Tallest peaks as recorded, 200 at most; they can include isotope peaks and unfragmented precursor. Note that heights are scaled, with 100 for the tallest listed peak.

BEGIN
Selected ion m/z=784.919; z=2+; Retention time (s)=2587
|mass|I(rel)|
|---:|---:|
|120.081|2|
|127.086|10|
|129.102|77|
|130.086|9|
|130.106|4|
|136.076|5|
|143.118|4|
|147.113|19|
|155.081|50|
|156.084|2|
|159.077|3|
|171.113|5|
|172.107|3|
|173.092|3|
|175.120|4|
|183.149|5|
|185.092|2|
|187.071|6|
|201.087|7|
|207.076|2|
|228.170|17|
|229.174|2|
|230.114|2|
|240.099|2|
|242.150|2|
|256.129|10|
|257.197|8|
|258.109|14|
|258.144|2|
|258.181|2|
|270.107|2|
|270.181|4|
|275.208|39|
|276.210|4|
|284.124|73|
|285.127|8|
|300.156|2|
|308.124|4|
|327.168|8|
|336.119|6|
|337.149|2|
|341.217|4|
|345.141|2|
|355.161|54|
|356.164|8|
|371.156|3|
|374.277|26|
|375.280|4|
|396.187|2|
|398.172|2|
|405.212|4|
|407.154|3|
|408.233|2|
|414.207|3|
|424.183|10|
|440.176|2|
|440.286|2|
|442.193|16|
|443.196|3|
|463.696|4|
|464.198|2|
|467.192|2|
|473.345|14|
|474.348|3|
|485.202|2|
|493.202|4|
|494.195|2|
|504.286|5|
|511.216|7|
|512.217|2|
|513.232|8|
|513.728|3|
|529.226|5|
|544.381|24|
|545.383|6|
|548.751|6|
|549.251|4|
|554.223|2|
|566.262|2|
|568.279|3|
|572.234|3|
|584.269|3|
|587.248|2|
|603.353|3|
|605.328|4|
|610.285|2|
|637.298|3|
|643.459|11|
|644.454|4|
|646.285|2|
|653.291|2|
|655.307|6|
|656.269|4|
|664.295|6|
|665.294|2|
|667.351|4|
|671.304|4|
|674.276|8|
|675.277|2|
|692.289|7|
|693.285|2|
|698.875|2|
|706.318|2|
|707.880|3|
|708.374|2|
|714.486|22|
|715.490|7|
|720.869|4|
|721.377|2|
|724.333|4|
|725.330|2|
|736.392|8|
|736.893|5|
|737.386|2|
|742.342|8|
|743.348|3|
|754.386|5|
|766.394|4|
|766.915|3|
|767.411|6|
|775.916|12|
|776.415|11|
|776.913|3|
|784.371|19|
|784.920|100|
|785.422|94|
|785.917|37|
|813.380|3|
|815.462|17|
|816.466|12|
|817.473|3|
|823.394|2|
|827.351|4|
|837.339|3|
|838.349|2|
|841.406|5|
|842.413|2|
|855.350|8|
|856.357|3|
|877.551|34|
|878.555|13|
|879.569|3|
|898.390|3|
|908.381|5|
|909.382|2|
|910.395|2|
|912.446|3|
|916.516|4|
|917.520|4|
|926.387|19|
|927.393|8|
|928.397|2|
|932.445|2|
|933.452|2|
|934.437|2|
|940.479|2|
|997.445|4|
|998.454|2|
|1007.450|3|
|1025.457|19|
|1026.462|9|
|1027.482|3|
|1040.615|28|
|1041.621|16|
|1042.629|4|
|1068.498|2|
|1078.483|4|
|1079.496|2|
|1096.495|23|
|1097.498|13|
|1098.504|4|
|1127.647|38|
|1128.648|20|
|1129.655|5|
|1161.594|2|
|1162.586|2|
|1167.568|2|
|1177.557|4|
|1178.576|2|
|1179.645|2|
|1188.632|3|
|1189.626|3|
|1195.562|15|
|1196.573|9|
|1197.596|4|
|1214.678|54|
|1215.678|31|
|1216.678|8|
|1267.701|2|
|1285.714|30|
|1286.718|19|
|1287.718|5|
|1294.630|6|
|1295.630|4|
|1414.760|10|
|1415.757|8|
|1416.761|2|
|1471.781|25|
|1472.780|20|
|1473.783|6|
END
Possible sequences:
- PGEASSYYAVAVVKK [99%]
PTMs: none
Bond coverage: 14 of 14
Neutral mass: 1567.823 Da
Residues whose order the peaks leave open: none
Marked peaks: y1 = 147.113, y2 = 275.208, y3 = 374.277, y4 = 473.345, y5 = 544.381, y7 = 714.486, y8 = 877.551, y9 = 1040.615, y10 = 1127.647, y11 = 1214.678, y12 = 1285.714, y13 = 1414.760, y13²⁺ = 707.880, y14 = 1471.781, y14²⁺ = 736.392, b2 = 155.081, b3 = 284.124, b4 = 355.161, b5 = 442.193, b6 = 529.226, b7 = 692.289, b8 = 855.350, b9 = 926.387, b10 = 1025.457, b11 = 1096.495, b12 = 1195.562, b13 = 1294.630, y1-H2O = 129.102, y1-NH3 = 130.086, y2-H2O = 257.197, y2-NH3 = 258.181, y12-H2O = 1267.701, y13-H2O²⁺ = 698.875, b4-H2O = 337.149, b5-H2O = 424.183, b6-H2O = 511.216, b7-H2O = 674.276, b8-H2O = 837.339, b9-H2O = 908.381, b10-H2O = 1007.450, b11-H2O = 1078.483, b12-H2O = 1177.557, a2 = 127.086, a3 = 256.129, a4 = 327.168, a7 = 664.295, a8 = 827.351, a9 = 898.390, a11 = 1068.498, a12 = 1167.568, p-H2O²⁺ = 775.916, p²⁺ = 784.920, AV-CO internal = 143.118, AS internal = 159.077, AV internal = 171.113, EA-CO internal = 173.092, GE internal = 187.071, EA internal = 201.087, VK internal = 228.170, GEA-H2O internal = 240.099, AVA internal = 242.150, GEA internal = 258.109, VAV internal = 270.181, AVAV internal = 341.217, GEAS internal = 345.141, YYA internal = 398.172, YAVA internal = 405.212, SYYA internal = 485.202, imm. Y = 136.076, y1-H2O isotope = 130.106, b2 isotope = 156.084, VK internal isotope = 229.174, y2 isotope = 276.210, b3 isotope = 285.127, b4 isotope = 356.164, y3 isotope = 375.280, b5 isotope = 443.196, y4 isotope = 474.348, b6-H2O isotope = 512.217, y5 isotope = 545.383, a7 isotope = 665.294, b7-H2O isotope = 675.277, y7 isotope = 715.490, y14²⁺ isotope = 736.893, p-H2O²⁺ isotope = 776.415, p-H2O²⁺ 2nd isotope = 776.913, p²⁺ isotope = 785.422, p²⁺ 2nd isotope = 785.917, b8-H2O isotope = 838.349, b8 isotope = 856.357, y8 isotope = 878.555, b9-H2O isotope = 909.382, b9 isotope = 927.393, b9 2nd isotope = 928.397, b10 isotope = 1026.462, y9 isotope = 1041.621, y9 2nd isotope = 1042.629, b11 isotope = 1097.498, b11 2nd isotope = 1098.504, y10 isotope = 1128.648, y10 2nd isotope = 1129.655, b12 isotope = 1196.573, y11 isotope = 1215.678, y11 2nd isotope = 1216.678, y12 isotope = 1286.718, y12 2nd isotope = 1287.718, b13 isotope = 1295.630, y13 isotope = 1415.757, y13 2nd isotope = 1416.761, y14 isotope = 1472.780, y14 2nd isotope = 1473.783

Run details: The sample was prepared from Dicentrarchus labrax. Conditions of this sample: material: blood serum. The proteins were cleaved with trypsin. The instrument used was Orbitrap Exploris 480.